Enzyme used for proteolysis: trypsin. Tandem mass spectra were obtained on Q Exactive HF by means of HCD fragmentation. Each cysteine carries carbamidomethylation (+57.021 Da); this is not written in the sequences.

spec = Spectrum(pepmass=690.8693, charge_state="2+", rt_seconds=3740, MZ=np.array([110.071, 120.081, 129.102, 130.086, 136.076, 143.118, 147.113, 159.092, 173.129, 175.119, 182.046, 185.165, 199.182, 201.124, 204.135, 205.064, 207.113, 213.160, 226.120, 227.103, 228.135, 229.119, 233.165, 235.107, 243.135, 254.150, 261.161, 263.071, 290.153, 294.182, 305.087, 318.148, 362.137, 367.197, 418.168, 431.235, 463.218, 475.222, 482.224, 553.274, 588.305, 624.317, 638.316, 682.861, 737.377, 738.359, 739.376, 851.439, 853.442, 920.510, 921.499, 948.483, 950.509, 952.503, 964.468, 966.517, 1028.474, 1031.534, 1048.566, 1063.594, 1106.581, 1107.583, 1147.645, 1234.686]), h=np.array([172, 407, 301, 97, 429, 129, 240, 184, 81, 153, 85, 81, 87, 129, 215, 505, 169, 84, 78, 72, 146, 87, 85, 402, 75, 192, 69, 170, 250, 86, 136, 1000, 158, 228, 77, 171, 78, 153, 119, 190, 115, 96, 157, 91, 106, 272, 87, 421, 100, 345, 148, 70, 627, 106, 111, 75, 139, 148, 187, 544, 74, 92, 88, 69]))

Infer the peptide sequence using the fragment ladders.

The precursor m/z of 690.8693 at charge 2+ translates to a neutral mass of 1379.724 Da.

y ladder, starting at 19.018 for water plus a proton, read from the C-terminus:
y1 147.113: +128.095 = K
y2 204.135: +57.022 = G
y3 367.197: +163.062 = Y
y4 553.274: +186.077 = W
y5 624.317: +71.043 = A
y6 738.359: +114.042 = N
y7 851.439: +113.080 = L/I
y8 950.509: +99.070 = V
y9 1063.594: +113.085 = L/I
What remains between the final y ion and the whole peptide (MH+)? 317.14 = maybe M + W; order not shown

b series (read from the N-terminus; start 1.007, a proton):
b2 205.064: +204.057 = maybe G + M(+15.99); order not shown
b3 318.148: +113.084 = L/I
b4 431.235: +113.087 = L/I

What the steps support is {204.057}LLVLNAWYGK; they leave the rest open. L is written for L/I.

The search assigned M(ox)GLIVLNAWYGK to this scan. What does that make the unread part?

Gap 204.057 -> M(ox)G (204.057)
Peptide mass: 1379.727 Da (calculated).

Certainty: 99%
Explained peaks:
147.113 → y1
204.135 → y2
367.197 → y3
553.274 → y4
624.317 → y5
738.359 → y6
851.439 → y7
950.509 → y8
1063.594 → y9
205.064 → b2
318.148 → b3
431.235 → b4
129.102 → y1-H2O
130.086 → y1-NH3
254.150 → b3-CH4SO
290.153 → a3
185.165 → int(IV-CO)
213.160 → int(IV)
228.135 → int(LN)
136.076 → imm(Y)
159.092 → imm(W)